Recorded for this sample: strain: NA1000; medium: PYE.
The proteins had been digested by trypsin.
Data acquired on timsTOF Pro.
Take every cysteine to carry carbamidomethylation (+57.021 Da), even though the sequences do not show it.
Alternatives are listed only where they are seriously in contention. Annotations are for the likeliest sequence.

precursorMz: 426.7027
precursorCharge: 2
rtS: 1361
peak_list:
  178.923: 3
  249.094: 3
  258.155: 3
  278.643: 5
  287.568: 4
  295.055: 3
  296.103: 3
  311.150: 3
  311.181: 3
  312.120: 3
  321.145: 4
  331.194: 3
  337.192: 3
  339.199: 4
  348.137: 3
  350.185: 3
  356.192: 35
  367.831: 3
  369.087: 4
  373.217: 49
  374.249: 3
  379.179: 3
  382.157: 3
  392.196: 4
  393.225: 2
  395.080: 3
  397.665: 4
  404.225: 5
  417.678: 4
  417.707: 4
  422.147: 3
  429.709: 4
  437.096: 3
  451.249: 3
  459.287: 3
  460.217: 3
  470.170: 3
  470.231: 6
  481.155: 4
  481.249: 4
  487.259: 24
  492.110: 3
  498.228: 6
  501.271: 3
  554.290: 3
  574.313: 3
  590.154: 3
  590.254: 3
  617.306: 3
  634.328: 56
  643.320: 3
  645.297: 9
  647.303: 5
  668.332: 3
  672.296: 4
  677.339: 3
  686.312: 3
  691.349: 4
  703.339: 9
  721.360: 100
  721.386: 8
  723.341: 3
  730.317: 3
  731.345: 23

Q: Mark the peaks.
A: 258.16 y2-H2O; 348.14 b3-H2O; 356.19 y3-NH3; 373.22 y3; 417.71 prec-H2O 2+; 460.22 internal FNPT; 470.23 y4-NH3; 487.26 y4; 617.31 y5-NH3; 634.33 y5; 703.34 y6-H2O; 721.36 y6

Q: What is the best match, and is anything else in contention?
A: MSFNPTR
Estimated confidence: 98%

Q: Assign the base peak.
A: Ion y6 is the peak at m/z 721.360: the last 6 residues (SFNPTR), charge 1+.

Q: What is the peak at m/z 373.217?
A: m/z 373.217 represents y3, namely the last 3 residues (PTR), charge 1+.

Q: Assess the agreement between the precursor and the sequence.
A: That is an error of -6.0 ppm, since the calculated m/z is 426.7053.